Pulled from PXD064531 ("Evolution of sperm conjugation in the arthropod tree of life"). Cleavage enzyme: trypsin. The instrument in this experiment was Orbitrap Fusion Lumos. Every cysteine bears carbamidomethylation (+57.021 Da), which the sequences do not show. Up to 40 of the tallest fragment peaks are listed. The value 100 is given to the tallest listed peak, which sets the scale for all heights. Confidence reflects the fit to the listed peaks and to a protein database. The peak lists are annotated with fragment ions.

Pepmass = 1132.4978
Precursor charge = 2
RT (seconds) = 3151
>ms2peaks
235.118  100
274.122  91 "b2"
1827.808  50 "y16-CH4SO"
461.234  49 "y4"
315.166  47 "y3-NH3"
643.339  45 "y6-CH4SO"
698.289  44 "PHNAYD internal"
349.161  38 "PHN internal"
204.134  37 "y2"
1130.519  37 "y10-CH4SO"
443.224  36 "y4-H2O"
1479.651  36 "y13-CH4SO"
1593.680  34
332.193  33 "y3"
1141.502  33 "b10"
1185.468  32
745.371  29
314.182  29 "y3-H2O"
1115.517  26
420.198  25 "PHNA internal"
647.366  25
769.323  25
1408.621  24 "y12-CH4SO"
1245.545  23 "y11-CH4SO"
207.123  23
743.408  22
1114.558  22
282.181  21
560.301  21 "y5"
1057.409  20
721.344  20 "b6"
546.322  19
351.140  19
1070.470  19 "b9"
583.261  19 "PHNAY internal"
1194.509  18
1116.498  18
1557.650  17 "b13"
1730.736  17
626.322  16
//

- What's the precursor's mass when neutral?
  2262.981 Da = 2 × (m/z − 1.00728).

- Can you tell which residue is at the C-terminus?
  It is lysine (K).

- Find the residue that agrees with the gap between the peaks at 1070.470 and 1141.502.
  gap=71.032; residue=alanine (A); residue mass=71.037

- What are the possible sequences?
  ICVPHNAYDACQQM[Oxidation]VEQGK (99%)